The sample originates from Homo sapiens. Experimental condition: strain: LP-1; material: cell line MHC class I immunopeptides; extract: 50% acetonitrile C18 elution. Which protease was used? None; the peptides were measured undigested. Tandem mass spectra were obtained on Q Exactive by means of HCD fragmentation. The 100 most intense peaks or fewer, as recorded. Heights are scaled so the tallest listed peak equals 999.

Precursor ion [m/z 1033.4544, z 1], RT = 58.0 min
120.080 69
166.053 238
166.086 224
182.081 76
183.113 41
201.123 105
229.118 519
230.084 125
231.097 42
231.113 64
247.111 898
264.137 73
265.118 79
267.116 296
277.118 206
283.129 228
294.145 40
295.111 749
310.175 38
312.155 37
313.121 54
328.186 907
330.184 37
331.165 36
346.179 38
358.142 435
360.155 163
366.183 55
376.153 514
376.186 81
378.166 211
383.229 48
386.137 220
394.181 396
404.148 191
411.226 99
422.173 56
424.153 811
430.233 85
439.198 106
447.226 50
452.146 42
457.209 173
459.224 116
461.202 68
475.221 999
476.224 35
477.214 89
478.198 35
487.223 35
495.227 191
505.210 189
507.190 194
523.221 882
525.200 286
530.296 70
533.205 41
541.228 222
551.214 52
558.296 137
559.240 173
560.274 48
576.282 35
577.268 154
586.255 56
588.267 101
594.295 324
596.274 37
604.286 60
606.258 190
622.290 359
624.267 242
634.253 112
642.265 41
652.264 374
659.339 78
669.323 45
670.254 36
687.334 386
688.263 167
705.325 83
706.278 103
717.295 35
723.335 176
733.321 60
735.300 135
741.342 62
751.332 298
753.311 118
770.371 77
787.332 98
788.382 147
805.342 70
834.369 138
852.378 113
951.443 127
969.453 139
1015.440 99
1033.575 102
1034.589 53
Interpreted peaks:
F immonium: 120.080
y1: 182.081
a2: 201.123
b2: 229.118
y2-H2O: 265.118
y2: 283.129
b3: 328.186
internal EVM(+15.99)-H2O: 358.142
internal FET-H2O: 360.155
internal EVM(+15.99): 376.153
internal FET: 378.166
internal VM(+15.99)F: 394.181
b4-CH4SO: 411.226
internal M(+15.99)FE: 424.153
a4: 447.226
b4-H2O: 457.209
b4: 475.221
b4 isotope: 476.224
internal EVM(+15.99)F: 523.221
internal M(+15.99)FET: 525.200
y4-H2O: 541.228
b5-CH4SO: 558.296
y4: 559.240
a5: 594.295
b5: 622.290
b6-CH4SO: 687.334
y5-H2O: 688.263
y5: 706.278
a6: 723.335
b6-H2O: 733.321
y6-CH4SO: 741.342
b6: 751.332
y6-H2O: 787.332
b7-CH4SO: 788.382
y6: 805.342
b7-H2O: 834.369
b7: 852.378
parent-CH4SO: 969.453
parent-H2O: 1015.440
Rank 1: VEVM(+15.99)FETY - 0.99
PTMs: oxidation on M4; Mass error: -0.3 ppm; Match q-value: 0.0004; Taxon: Homo sapiens; Order taken from the database: V1-E2